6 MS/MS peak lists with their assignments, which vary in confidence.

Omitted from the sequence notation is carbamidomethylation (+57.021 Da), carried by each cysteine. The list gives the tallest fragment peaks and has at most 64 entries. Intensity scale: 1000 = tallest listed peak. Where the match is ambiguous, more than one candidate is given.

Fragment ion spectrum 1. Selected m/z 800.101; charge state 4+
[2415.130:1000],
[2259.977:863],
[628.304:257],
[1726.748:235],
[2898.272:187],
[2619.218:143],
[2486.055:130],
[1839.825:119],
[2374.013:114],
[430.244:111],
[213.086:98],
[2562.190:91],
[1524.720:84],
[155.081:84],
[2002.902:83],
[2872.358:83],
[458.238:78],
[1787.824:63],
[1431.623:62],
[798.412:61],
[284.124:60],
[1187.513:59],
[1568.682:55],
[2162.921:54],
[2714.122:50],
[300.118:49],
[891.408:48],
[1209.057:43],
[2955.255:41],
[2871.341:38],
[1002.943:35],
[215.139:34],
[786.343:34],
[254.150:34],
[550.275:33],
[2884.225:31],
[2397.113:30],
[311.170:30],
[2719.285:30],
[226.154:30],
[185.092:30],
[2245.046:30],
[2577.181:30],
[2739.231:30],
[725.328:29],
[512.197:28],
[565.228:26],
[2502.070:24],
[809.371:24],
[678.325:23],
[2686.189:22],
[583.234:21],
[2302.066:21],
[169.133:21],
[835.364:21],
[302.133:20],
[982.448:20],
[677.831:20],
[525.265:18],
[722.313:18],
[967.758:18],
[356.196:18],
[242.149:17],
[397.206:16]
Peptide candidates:
1) (+26)-EGSPDALQNPCYIGTHGCDTNAACRPGPR: medium, 80%
Ions assigned:
internal PG 155.081
a2 185.092
b2 213.086
internal LQ 242.149
internal PDA 284.124
b3 300.118
internal PDAL 397.206
b5 512.197
internal PDALQ 525.265
y10++ 550.275
b6-H2O 565.228
b6 583.234
y26++++ 725.328
y15++ 835.364
y21++ 1187.513
y13 1431.623
y14 1568.682
y16 1726.748
y17 1839.825
y18 2002.902
y19 2162.921
y20 2259.977
y21 2374.013
y22 2502.070
y24 2686.189
y26 2898.272

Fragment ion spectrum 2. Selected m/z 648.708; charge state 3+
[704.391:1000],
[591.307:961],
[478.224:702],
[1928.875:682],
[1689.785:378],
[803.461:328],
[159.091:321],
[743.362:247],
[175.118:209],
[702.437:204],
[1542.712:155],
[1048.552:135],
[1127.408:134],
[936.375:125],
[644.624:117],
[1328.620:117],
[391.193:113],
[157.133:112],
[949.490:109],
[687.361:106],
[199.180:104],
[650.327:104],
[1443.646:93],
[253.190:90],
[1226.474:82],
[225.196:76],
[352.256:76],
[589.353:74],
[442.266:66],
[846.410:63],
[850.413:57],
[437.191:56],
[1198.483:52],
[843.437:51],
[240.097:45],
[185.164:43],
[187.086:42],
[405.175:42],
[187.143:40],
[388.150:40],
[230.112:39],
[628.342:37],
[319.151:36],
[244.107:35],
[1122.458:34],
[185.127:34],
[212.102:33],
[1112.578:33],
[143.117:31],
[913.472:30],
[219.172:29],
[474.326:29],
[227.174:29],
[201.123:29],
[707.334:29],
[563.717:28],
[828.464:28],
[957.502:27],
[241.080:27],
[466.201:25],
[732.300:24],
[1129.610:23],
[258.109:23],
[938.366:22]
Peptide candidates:
1) AIMVK(me)GVDEATIIDILTK: very low, 30%
2) AIMVKGVD(me)EATIIDILTK: very low, 5%
Ions assigned (best match):
a2 157.133
b2 185.127
y4 474.326
y5 589.353
y6 702.437
b8 828.464
b9 957.502

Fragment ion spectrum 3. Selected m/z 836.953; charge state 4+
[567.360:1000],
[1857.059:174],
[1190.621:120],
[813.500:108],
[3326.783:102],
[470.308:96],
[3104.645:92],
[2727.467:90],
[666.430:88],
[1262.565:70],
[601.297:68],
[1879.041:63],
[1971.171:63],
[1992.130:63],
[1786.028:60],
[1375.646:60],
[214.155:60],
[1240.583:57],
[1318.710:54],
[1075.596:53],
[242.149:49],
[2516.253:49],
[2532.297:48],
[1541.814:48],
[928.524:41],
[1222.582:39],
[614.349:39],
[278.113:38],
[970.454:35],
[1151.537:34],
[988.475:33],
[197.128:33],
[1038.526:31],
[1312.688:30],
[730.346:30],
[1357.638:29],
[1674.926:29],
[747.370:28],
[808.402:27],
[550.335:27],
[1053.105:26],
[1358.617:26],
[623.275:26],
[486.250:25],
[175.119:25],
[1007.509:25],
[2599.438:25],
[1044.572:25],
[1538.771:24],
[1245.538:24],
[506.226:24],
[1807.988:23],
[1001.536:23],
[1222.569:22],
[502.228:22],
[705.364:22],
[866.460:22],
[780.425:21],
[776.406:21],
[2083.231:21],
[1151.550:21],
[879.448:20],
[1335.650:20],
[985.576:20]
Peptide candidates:
1) QLYNVEATSYALLALLQLKDFDFVPPVVR + a sodium ion in place of a proton (+21.982 Da) (site open): fairly high, 90%
Ions assigned:
y1 175.119
internal VP 197.128
a2 214.155
b2 242.149
internal YN 278.113
y4 470.308
b4-NH3 502.228
internal KDFD 506.226
y5-NH3 550.335
y5 567.360
b5-NH3 601.297
y6 666.430
y13++ 780.425
y7 813.500
y8 928.524
y17++ 985.576
y9 1075.596
y10 1190.621
b11-NH3 1245.538
b11 1262.565
y11 1318.710
b12-H2O 1357.638
b12-NH3 1358.617
b12 1375.646
y15 1786.028
y16 1857.059
y18 2083.231
b22 2532.297
y24 2727.467

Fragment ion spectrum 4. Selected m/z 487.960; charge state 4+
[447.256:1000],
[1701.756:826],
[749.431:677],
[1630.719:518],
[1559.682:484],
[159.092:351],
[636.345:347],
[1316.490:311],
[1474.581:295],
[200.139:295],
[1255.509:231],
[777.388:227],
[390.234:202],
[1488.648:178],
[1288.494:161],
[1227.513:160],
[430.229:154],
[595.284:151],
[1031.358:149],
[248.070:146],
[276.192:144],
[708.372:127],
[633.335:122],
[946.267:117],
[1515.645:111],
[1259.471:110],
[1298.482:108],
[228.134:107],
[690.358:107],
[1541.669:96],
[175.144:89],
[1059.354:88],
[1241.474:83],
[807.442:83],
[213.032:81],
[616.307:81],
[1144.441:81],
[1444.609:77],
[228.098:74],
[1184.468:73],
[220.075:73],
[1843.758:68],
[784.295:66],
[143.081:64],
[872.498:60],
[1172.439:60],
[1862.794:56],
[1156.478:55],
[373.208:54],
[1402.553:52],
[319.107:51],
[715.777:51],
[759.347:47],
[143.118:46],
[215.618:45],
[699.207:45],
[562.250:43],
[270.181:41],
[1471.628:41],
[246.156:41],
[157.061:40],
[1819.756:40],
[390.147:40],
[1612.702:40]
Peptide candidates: none found

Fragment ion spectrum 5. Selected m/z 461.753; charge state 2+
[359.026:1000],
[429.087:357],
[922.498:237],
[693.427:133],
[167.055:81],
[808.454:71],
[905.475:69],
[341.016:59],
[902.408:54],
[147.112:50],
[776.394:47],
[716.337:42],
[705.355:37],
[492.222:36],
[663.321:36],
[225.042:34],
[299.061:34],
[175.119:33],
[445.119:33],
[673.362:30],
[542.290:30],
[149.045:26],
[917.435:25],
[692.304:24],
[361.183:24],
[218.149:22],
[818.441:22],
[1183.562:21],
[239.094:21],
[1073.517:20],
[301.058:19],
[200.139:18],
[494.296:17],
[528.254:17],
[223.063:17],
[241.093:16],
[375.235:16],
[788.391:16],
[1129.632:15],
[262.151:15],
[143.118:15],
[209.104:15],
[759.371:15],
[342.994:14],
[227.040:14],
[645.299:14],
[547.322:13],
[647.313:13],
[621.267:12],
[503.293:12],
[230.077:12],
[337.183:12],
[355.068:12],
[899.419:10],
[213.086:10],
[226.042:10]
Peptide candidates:
1) NDGK(me)LYAK: low, 40%
Ions assigned:
y1 147.112
y2-H2O 200.139
y2 218.149
b2 230.077
y4 494.296
b5 542.290
y6 693.427
b6 705.355
b7-NH3 759.371
b7 776.394
y7 808.454
p 922.498

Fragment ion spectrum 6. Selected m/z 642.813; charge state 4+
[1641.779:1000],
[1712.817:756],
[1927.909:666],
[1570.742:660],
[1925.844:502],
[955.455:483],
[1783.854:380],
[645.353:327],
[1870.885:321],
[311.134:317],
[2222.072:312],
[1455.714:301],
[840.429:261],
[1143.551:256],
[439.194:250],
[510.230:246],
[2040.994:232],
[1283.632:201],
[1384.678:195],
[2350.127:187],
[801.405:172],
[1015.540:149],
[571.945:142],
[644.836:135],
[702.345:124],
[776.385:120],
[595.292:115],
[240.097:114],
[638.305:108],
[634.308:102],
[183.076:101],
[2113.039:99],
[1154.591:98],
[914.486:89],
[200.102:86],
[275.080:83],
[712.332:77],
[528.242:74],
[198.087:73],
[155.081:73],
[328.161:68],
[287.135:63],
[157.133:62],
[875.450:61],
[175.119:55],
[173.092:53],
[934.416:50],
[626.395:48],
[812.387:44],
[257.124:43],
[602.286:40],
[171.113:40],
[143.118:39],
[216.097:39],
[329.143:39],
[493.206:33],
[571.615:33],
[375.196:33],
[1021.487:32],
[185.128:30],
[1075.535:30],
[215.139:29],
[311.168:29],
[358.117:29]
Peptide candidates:
1) EAQQALGSAAADATEAKN(deam)KAHEAER: high, 98%
Elemental formula: C104H170N34O42; Share of listed intensity explained: 68%; Cleavages seen: 16 of 24
Ions assigned:
internal LG-CO 143.118
internal AL-CO 157.133
internal LG 171.113
a2 173.092
y1 175.119
b2-H2O 183.076
internal AL 185.128
internal GSA-H2O 198.087
internal AQ 200.102
internal GSA 216.097
internal QQ 257.124
y2-NH3 287.135
b3-H2O 311.134
internal AQQ 328.161
b3 329.143
y3 375.196
b4-H2O 439.194
b5-H2O 510.230
b5 528.242
y16+++ 571.615
y17+++ 595.292
p-H2O++++ 638.305
y6 712.332
y15-H2O++ 812.387
y7 840.429
y8 955.455
y10 1154.591
y11 1283.632
y12 1384.678
y13 1455.714
y14 1570.742
y15 1641.779
y16 1712.817
y17 1783.854
y18 1870.885
y20 2040.994
y22-H2O 2222.072
y23-H2O 2350.127

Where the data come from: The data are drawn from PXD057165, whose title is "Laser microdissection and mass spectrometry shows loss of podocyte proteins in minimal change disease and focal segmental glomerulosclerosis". The sample was sourced from Homo sapiens. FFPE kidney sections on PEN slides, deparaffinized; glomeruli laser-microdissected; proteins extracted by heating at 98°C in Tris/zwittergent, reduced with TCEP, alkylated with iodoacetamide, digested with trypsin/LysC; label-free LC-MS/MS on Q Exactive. The sample was digested using trypsin. The instrument was Q Exactive.